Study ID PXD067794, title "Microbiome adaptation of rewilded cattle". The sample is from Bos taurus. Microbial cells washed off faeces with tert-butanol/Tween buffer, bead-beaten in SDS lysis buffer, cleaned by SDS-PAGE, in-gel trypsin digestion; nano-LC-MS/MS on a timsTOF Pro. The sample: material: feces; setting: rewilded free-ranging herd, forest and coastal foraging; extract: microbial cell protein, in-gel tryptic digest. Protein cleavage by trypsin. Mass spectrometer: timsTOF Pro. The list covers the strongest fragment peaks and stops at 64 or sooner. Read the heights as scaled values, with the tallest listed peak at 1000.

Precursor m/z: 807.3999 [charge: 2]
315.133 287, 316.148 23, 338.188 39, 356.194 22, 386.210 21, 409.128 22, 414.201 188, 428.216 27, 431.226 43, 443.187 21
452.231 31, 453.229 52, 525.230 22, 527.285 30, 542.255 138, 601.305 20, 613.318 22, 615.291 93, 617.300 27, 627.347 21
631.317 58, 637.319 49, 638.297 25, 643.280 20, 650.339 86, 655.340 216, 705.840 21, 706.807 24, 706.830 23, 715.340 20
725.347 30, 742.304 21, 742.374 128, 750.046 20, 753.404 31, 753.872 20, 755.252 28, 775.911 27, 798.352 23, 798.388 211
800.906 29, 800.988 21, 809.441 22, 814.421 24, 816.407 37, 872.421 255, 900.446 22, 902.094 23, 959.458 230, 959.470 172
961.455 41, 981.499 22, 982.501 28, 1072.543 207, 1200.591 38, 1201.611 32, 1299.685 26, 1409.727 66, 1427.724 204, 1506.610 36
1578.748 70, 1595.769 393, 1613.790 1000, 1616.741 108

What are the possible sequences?
GEQVQLSGTVYNYR 99%

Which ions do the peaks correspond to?
b3 at 315.133, y2 at 338.188, int. QVQ at 356.194, b4 at 414.201, y3 at 452.231, b5-NH3 at 525.230, b5 at 542.255, y4 at 615.291, a6 at 627.347, b6-H2O at 637.319, y11++ at 650.339, b6 at 655.340, y12-NH3++ at 705.840, b7-NH3 at 725.347, b7 at 742.374, p-H2O++ at 798.388, y7 at 872.421, b9 at 900.446, y8 at 959.458, b10-H2O at 981.499, b10-NH3 at 982.501, y9 at 1072.543, y10 at 1200.591, y11 at 1299.685, y12-H2O at 1409.727, y12 at 1427.724, p at 1613.790

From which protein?
Complement component 5 (C5, A0A0F6QMJ3), residues 836 to 849.

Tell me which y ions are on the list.
y2, y3, y4, y7, y8, y9, y10, y11 and y12.

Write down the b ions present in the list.
b3, b4, b5, b6, b7 and b9.